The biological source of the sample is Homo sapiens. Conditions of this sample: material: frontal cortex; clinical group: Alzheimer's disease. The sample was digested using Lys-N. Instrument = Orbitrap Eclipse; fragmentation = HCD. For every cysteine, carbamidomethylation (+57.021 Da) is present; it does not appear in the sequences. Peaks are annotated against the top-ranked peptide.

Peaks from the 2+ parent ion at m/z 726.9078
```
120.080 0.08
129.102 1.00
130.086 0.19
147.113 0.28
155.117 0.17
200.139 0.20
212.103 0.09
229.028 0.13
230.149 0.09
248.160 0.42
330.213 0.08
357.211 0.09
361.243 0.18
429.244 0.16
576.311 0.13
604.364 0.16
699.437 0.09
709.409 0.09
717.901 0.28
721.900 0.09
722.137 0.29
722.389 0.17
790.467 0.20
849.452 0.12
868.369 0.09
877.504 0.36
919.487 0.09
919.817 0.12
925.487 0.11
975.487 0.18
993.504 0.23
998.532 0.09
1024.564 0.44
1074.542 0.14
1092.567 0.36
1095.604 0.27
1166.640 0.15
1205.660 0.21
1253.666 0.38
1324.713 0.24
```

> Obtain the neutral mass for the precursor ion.
Neutral mass = 2 × (m/z − 1.00728) = 1451.801 Da.

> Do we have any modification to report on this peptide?
The answer is no.

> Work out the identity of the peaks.
| m/z | ion |
|---|---|
| 120.080 | immonium F |
| 129.102 | y_1-H2O |
| 130.086 | y_1-NH3 |
| 147.113 | y_1 |
| 200.139 | b_2 |
| 230.149 | y_2-H2O |
| 248.160 | y_2 |
| 357.211 | GSVI internal |
| 361.243 | y_3 |
| 429.244 | b_5 |
| 576.311 | b_6 |
| 604.364 | y_6 |
| 717.901 | precursor-H2O²⁺ |
| 790.467 | y_8 |
| 849.452 | b_9 |
| 877.504 | y_9 |
| 975.487 | b_11-H2O |
| 993.504 | b_11 |
| 1024.564 | y_10 |
| 1074.542 | b_12-H2O |
| 1092.567 | b_12 |
| 1095.604 | y_11 |
| 1166.640 | y_12 |
| 1205.660 | b_13 |
| 1253.666 | y_13 |
| 1324.713 | y_14 |

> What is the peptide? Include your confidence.
KASAAFSSVGSVITK 99%